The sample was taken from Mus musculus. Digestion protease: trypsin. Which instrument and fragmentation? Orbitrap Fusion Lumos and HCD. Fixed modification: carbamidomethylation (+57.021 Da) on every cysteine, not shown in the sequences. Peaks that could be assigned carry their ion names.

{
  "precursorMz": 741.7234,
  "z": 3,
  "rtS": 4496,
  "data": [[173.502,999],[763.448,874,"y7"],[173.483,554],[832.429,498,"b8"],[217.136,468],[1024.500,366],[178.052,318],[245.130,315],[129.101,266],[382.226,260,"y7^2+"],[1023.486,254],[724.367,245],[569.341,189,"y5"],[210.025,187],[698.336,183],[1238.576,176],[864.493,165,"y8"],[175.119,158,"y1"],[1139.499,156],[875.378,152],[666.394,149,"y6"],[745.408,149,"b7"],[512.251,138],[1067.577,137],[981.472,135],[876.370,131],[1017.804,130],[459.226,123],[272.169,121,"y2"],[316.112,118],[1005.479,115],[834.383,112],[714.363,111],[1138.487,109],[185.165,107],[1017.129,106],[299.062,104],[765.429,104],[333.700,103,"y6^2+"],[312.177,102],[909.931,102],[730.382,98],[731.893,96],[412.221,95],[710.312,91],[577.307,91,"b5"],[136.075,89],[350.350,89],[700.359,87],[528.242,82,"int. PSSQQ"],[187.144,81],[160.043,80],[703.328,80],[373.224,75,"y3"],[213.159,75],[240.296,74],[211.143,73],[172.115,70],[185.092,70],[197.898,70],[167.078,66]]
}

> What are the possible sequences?
RFSVSPASPSSQQTPPPVTPR (0.99)

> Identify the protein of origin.
Dedicator of cytokinesis protein 1 (Dock1, Q8BUR4), residues 1754 to 1774.

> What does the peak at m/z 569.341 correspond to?
The annotation at m/z 569.341 is y5, which stands for the last 5 residues (PVTPR), charge 1+.

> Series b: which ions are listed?
b5, b7 and b8.

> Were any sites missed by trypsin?
1 skipped, after R1.